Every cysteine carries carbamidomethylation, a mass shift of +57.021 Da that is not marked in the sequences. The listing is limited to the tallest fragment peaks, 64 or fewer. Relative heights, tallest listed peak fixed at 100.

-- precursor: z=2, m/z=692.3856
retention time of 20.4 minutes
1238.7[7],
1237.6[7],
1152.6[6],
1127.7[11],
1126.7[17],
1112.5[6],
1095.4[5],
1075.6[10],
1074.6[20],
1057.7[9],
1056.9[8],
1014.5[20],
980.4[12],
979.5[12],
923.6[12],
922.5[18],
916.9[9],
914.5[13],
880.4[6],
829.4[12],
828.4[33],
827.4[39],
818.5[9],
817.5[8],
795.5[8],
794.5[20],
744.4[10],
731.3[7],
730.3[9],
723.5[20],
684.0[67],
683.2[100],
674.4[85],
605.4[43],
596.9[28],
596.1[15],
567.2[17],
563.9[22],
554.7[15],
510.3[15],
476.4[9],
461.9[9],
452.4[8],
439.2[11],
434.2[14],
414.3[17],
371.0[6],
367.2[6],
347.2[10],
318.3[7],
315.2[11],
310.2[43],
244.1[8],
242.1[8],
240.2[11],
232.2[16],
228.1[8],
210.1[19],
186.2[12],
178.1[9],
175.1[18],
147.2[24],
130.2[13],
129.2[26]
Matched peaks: 129.2 [y1-H2O], 147.2 [y1], 240.2 [b3-H2O], 310.2 [y2], 315.2 [b4], 434.2 [a5], 439.2 [y3], 461.9 [y8++], 563.9 [y10++], 567.2 [y4], 683.2 [prec-H2O++], 723.5 [y6], 794.5 [y7], 795.5 [y7 isotope], 817.5 [b9], 922.5 [y8], 923.6 [y8 isotope], 1057.7 [b11-NH3], 1074.6 [b11], 1075.6 [b11 isotope], 1126.7 [y10], 1127.7 [y10 isotope], 1237.6 [b12]
Candidates:
- ASVGFKAGVKEYK, 0.99
Elemental formula: C64H102N16O18 | Precursor error: +0.6 ppm | Matched intensity: 40% | Cleavages seen: 9 of 12 | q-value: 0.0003 | Neutral mass: 1382.757 Da | Residues whose order the peaks leave open: A1-V3, G8-V9

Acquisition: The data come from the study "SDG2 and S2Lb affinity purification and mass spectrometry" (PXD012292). The biological source of the sample is Arabidopsis thaliana. Conditions of this sample: material: seedlings; time: 10 days old. Enzymatic digestion was performed using trypsin. Which instrument? Orbitrap Fusion. The fragment scans are low resolution (about ±0.5 m/z).